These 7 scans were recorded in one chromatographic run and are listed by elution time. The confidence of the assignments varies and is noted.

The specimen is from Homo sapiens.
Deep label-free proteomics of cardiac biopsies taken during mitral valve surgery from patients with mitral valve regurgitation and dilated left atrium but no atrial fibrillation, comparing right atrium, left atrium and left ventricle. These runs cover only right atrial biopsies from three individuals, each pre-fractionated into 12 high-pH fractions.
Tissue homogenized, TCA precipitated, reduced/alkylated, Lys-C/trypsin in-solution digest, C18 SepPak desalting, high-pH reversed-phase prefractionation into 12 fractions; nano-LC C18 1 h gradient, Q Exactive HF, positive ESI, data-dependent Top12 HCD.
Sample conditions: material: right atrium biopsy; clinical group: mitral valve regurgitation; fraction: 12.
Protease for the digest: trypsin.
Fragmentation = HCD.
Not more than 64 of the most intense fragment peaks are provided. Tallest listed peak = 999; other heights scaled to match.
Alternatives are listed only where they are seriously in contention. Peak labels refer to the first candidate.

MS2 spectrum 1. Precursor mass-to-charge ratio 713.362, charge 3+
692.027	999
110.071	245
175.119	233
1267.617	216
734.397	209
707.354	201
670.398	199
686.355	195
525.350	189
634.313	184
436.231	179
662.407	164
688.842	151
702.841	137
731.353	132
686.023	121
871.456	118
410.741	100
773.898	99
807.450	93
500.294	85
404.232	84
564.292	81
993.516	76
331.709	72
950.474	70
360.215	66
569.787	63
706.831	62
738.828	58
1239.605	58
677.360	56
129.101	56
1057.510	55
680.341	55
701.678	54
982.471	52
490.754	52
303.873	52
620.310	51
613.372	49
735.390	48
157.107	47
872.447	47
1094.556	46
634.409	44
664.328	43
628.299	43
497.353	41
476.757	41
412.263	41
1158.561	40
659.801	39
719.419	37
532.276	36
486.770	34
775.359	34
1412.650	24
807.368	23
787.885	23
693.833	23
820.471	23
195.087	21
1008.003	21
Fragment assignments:
immonium H 110.071
y1-18 157.107
y1 175.119
internal-HG 195.087
b6(2+) 331.709
b7(2+) 360.215
y8-64(2+) 404.232
b8(2+) 410.741
b4 412.263
y8(2+) 436.231
b9(2+) 490.754
a5 497.353
y5-64 500.294
b5 525.350
b10-18(2+) 532.276
y5 564.292
b11(2+) 569.787
y6-64 613.372
b12(2+) 634.313
a6 634.409
y12(2+) 659.801
b6 662.407
y7-64 670.398
prec-64(3+) 692.027
b13-18(2+) 693.833
b13(2+) 702.841
y14-64(2+) 706.831
prec-18(3+) 707.354
b7 719.419
b14(2+) 731.353
y7 734.397
y14(2+) 738.828
b15(2+) 787.885
y15(2+) 807.368
y8-64 807.450
b8 820.471
y8 871.456
b19(2+) 982.471
y10-64 993.516
y10 1057.510
y11 1158.561
b12 1267.617
Suggested sequence: RALALHGTC(+57.02)TGEHGIGM(+15.99)GKR (prob. 99%)
Bonds covered: 13 of 19

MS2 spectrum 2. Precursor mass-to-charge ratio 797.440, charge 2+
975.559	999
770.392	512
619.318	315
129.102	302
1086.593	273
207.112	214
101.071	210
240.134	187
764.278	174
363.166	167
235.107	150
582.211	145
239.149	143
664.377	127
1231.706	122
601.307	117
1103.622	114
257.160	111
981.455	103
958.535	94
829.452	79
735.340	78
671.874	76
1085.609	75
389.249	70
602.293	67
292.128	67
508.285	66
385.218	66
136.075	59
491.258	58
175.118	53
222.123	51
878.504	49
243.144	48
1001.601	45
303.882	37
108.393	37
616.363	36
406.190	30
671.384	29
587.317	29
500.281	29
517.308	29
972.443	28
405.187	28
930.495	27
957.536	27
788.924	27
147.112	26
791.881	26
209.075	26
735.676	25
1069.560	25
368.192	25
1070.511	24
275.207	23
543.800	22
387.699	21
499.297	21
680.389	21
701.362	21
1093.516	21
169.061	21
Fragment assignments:
immonium Q 101.071
y1-18 129.102
immonium Y 136.075
y1 147.112
a2 207.112
b2 235.107
internal-NK 243.144
internal-QK 257.160
y2 275.207
internal-YQ 292.128
b3 363.166
internal-QKQ 385.218
y3 389.249
b4 491.258
y4-18 499.297
y4-17 500.281
y4 517.308
y9-17(2+) 543.800
internal-PTIFQ 587.317
b5-18 601.307
b5-17 602.293
y10(2+) 616.363
b5 619.318
y5 664.377
y11-18(2+) 671.384
y11-17(2+) 671.874
y11(2+) 680.389
internal-PTIFQN 701.362
prec-17(2+) 788.924
y7 878.504
b8 930.495
y8-17 958.535
y8 975.559
y9-18 1085.609
y9-17 1086.593
y9 1103.622
y10 1231.706
Suggested sequence: AYQKQPTIFQNKK (prob. 99%)
Bonds covered: 10 of 12

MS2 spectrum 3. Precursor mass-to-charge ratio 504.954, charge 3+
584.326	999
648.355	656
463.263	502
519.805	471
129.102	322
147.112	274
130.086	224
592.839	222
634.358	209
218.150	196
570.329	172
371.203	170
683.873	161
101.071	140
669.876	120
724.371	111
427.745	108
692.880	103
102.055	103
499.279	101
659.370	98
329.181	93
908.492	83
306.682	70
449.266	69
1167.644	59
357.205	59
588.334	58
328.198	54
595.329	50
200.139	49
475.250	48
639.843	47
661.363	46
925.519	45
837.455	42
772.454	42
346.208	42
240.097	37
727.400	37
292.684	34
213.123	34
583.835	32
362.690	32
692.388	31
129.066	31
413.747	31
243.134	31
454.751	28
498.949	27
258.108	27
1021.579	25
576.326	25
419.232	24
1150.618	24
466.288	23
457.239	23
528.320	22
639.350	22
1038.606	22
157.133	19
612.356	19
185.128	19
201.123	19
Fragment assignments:
immonium Q 101.071
immonium E 102.055
y1-18 129.102
y1-17 130.086
y1 147.112
internal-LA-28 157.133
internal-LA 185.128
y2-18 200.139
y2-17 201.123
y2 218.150
internal-EQ-18 240.097
internal-EL 243.134
internal-EQ 258.108
b5(2+) 306.682
y3-18 328.198
y3-17 329.181
y3 346.208
b6-17(2+) 362.690
b6(2+) 371.203
b7-17(2+) 419.232
b7(2+) 427.745
b8-17(2+) 454.751
y4-18 457.239
b8(2+) 463.263
b4-17 466.288
y4 475.250
prec-18(3+) 498.949
prec-17(3+) 499.279
b9(2+) 519.805
y5-18 570.329
b10(2+) 584.326
y5 588.334
b5-17 595.329
b5 612.356
b11-18(2+) 639.350
b11-17(2+) 639.843
b11(2+) 648.355
y6 659.370
y12-18(2+) 669.876
b12(2+) 683.873
b6-17 724.371
y7 772.454
b7-17 837.455
b8-17 908.492
b8 925.519
b9-17 1021.579
b9 1038.606
b10-17 1150.618
b10 1167.644
Suggested sequence: RRVAEELALEQAK (prob. 99%)
Bonds covered: 8 of 12

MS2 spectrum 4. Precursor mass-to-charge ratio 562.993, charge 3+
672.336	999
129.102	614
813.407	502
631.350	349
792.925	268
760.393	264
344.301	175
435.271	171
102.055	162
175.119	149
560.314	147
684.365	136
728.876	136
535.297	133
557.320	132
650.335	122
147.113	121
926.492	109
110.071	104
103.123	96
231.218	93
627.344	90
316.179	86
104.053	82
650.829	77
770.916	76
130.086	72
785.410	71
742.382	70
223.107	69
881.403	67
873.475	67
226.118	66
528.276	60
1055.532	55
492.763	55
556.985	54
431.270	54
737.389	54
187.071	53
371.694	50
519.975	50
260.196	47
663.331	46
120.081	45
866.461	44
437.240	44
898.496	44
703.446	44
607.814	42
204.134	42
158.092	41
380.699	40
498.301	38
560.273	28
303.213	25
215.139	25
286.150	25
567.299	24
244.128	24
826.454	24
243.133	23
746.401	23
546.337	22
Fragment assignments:
immonium E 102.055
immonium F 120.081
y1-17 158.092
y1 175.119
y2 303.213
prec-18(3+) 556.985
prec-17(3+) 557.320
b10-17(2+) 627.344
b5 631.350
b11-17(2+) 684.365
b6-18 742.382
b6 760.393
b7 873.475
Suggested sequence: IQEFIELIRQNKR (prob. 40%); none of these (prob. 60%)

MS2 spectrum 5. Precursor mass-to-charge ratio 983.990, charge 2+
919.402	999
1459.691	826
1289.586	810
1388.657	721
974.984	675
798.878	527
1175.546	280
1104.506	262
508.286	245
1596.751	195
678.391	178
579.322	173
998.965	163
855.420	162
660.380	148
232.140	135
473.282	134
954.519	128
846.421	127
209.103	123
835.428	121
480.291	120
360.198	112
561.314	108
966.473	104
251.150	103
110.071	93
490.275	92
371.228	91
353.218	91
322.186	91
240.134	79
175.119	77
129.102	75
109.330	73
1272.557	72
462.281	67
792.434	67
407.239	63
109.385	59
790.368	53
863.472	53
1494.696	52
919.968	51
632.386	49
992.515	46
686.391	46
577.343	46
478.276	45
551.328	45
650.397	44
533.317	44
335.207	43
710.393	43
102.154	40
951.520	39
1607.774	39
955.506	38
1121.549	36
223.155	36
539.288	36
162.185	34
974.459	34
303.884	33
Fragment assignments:
immonium H 110.071
y1 175.119
internal-HA 209.103
internal-LH-28 223.155
y2 232.140
b2-18 240.134
internal-LH 251.150
internal-LHA 322.186
b3-18 353.218
y3 360.198
b3 371.228
y4 473.282
a4 480.291
b4-18 490.275
b4 508.286
a5 551.328
b5-18 561.314
b5 579.322
a6 650.397
b6-18 660.380
b6 678.391
y6 686.391
y14-17(2+) 790.368
b7 792.434
y14(2+) 798.878
y7 846.421
y15(2+) 855.420
b8 863.472
prec-18(2+) 974.984
b9 992.515
y9 1104.506
b10 1121.549
y10 1175.546
y11-17 1272.557
y11 1289.586
y12 1388.657
y13 1459.691
b13 1494.696
y14 1596.751
b14 1607.774
Suggested sequence: EKLHAVNAEEC(+57.02)NVLQGR (prob. 99%)
Bonds covered: 14 of 16

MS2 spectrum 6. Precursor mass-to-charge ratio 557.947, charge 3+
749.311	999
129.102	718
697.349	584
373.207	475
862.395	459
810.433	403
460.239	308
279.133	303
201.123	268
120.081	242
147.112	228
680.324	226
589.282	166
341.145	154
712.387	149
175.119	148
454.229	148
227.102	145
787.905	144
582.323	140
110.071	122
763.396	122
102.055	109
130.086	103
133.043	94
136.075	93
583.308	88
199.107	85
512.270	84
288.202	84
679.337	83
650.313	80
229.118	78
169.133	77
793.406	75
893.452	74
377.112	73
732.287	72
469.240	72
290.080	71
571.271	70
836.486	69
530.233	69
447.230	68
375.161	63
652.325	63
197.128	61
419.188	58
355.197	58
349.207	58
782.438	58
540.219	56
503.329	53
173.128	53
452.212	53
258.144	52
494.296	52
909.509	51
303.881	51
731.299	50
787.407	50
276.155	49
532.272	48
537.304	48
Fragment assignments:
immonium E 102.055
y1-18 129.102
y1-17 130.086
immonium C(cam) 133.043
y1 147.112
internal-PE-28 199.107
a2 201.123
internal-PE 227.102
b2 229.118
y2-18 258.144
y2 276.155
internal-C(+57.02)E 290.080
internal-PEN 341.145
y3-18 355.197
y3 373.207
y6(2+) 375.161
internal-C(+57.02)ES 377.112
internal-PENI 454.229
y4 460.239
internal-KPEN 469.240
y5-18 571.271
b5 583.308
y5 589.282
b11(2+) 650.313
b6-18 679.337
b6-17 680.324
b6 697.349
y6-18 731.299
y6-17 732.287
y6 749.311
a7 782.438
b7-17 793.406
b7 810.433
y7 862.395
Suggested sequence: DLKPENILC(+57.02)ESPEK (prob. 99%)
Bonds covered: 10 of 13

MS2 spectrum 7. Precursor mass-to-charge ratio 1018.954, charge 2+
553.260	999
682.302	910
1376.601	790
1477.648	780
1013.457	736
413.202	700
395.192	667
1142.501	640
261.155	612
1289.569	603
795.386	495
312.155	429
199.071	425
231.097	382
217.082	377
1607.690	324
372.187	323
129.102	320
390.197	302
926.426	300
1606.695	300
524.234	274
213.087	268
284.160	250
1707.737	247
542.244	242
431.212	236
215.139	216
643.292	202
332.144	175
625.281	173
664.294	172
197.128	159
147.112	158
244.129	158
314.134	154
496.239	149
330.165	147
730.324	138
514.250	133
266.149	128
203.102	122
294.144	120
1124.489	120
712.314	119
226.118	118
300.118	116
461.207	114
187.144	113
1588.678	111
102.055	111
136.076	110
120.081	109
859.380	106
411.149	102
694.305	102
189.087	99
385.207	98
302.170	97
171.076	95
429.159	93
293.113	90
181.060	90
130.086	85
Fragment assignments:
a1 102.055
immonium F 120.081
y1-18 129.102
y1-17 130.086
immonium Y 136.076
y1 147.112
internal-LT-28 187.144
a2 189.087
internal-LT-18 197.128
b2-18 199.071
internal-TE-28 203.102
internal-TE-18 213.087
internal-LT 215.139
b2 217.082
internal-TE 231.097
y2-17 244.129
y2 261.155
internal-EY 293.113
a3 302.170
b3-18 312.155
internal-TET-18 314.134
b3 330.165
internal-TET 332.144
y3-18 372.187
y3 390.197
b4-18 413.202
b4 431.212
internal-ESMI 461.207
b5-18 542.244
y4 553.260
b6-18 643.292
y5-18 664.294
y5 682.302
b7-18 730.324
y6 795.386
y7 926.426
y8 1013.457
y9-18 1124.489
y9 1142.501
y10 1289.569
y11 1376.601
y12 1477.648
y13-18 1588.678
y13 1606.695
y13 isotope 1607.690
y14 1707.737
Suggested sequence: ESLTETSFESMIEYENK (prob. 99%)
Bonds covered: 15 of 16